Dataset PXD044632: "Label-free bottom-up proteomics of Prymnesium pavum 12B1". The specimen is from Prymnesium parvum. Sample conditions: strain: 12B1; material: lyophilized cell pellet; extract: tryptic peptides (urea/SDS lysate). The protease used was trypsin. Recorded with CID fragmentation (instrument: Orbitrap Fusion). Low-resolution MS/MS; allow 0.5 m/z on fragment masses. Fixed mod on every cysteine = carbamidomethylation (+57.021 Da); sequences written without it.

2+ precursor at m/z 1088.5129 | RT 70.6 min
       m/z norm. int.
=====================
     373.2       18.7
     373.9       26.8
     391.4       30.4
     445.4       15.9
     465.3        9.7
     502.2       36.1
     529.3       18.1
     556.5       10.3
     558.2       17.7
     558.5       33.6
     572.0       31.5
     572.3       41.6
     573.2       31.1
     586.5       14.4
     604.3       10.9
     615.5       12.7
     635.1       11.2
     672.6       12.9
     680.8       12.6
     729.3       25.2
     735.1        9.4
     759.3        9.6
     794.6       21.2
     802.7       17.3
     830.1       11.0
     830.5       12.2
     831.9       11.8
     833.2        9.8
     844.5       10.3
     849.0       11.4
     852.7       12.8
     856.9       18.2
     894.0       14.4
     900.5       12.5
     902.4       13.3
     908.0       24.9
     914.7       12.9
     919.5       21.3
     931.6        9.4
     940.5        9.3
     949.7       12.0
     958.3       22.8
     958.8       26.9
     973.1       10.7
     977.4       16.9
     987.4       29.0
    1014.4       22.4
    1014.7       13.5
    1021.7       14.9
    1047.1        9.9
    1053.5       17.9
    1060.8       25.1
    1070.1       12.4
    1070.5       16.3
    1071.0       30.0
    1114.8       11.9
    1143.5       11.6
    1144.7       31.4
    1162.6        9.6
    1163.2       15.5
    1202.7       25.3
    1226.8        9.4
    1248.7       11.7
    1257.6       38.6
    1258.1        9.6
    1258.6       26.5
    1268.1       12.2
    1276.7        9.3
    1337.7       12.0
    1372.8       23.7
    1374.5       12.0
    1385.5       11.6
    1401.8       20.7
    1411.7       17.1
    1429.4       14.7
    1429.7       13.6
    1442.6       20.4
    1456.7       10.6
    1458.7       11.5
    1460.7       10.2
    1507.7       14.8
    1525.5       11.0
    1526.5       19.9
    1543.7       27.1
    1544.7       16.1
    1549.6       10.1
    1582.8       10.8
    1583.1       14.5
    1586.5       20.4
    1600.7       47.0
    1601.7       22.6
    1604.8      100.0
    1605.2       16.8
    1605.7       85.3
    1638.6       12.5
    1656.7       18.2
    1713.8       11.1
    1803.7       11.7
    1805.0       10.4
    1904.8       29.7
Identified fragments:
- 373.2: y_3
- 502.2: y_4
- 900.5: y_10
- 1014.4: y_12
- 1143.5: y_13
- 572.3: y_13^2
- 1257.6: y_15
- 1543.7: y_19
- 1600.7: y_20
- 1713.8: y_21
- 908.0: y_22^2
- 919.5: b_10
- 1162.6: b_13
- 1276.7: b_15
- 1803.7: b_22
- 1904.8: b_23
- 940.5: y_11-17
- 1411.7: y_17-18
- 1656.7: b_21-18
- 729.3: y_7 or b_8-18
- 1429.7: y_17 or b_18-18
- 1544.7: y_19 M+1
- 1601.7: y_20 M+1
Candidate peptides: {"FITTIGGGGDGGEGGGGGGVAETPR": "confident"}
Mods: none | Calculated mass: 2175.0192 Da | Precursor mass error: -3.7 ppm | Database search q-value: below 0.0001 | Measured neutral mass: 2175.011 Da | Stretches of unproven order: F1-T3, G7-D10, G16-A21, P24-R25